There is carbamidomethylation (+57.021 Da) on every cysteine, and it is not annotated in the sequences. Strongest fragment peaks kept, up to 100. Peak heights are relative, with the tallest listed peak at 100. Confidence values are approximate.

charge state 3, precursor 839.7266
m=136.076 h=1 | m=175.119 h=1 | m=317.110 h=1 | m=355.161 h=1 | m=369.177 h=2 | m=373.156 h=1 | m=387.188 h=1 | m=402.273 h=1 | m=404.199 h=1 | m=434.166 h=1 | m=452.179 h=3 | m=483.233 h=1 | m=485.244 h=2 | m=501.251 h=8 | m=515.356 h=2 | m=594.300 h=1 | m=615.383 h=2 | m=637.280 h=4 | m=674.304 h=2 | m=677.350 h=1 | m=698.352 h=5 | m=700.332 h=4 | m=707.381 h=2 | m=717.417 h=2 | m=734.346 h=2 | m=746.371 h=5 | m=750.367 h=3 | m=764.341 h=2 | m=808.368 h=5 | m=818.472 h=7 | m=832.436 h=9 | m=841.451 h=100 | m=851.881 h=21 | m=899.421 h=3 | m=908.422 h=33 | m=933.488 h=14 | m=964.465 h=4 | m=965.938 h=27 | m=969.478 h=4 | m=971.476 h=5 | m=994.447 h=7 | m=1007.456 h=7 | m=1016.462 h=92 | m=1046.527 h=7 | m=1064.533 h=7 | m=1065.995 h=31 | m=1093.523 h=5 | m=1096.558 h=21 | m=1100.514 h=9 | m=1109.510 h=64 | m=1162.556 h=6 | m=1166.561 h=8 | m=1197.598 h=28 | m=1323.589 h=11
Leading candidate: GEISVTDISSESVEDRDYTTSAR
Estimated probability: 99%
Mods: none; Elemental formula: C102H165N29O45; Theoretical neutral mass: 2516.1514 Da; Intensity explained: 53%; Bonds covered: 11 of 22; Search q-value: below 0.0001; Residues whose order the peaks leave open: G1-I3, S10-E11, S12-D15, R16-D17, Y18-A22
Identified fragments:
136.076  Imm-Y
175.119  y1+
369.177  b4-H2O+
387.188  b4+
485.244  y8++
698.352  y6+
700.332  y12++
808.368  y14++
851.881  y15++
899.421  y16-H2O++
908.422  y16++
965.938  y17++
969.478  y8+
971.476  b10-H2O+
1007.456  y18-H2O++
1016.462  y18++
1065.995  y19++
1100.514  b11-H2O+
1109.510  y20++
Another precursor seems to contribute: SDGGYTYDTSDLAAIK, charge 2, m/z 838.89; its peaks: b4+ 317.110, y4+ 402.273, y5+ 515.356, y7+ 717.417, y9+ 933.488, y10+ 1096.558, y11+ 1197.598

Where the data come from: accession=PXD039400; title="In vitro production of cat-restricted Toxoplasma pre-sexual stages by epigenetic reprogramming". The study covers Homo sapiens and Toxoplasma gondii RH. The study tests whether the transcription factors AP2XII-1 and AP2XI-2 repress merozoite genes in Toxoplasma tachyzoites. Human fibroblasts were infected with an RH strain in which both factors carry auxin-inducible degrons. The cells were treated with indole-3-acetic acid for 24, 32 or 48 h or mock-treated, and whole-proteome changes were measured in three biological replicates per condition. Conditions of this sample: strain: RH AP2XII-1 mAID / AP2XI-2 mAID; material: infected human foreskin fibroblast cells; genotype: AP2XII-1 and AP2XI-2 conditional double knockdown (auxin-inducible degron); treatment: indole-3-acetic acid (AP2 depletion); time: 48 h; medium: DMEM with 10% fetal bovine serum. Protease used: trypsin. MS used: Q Exactive HF.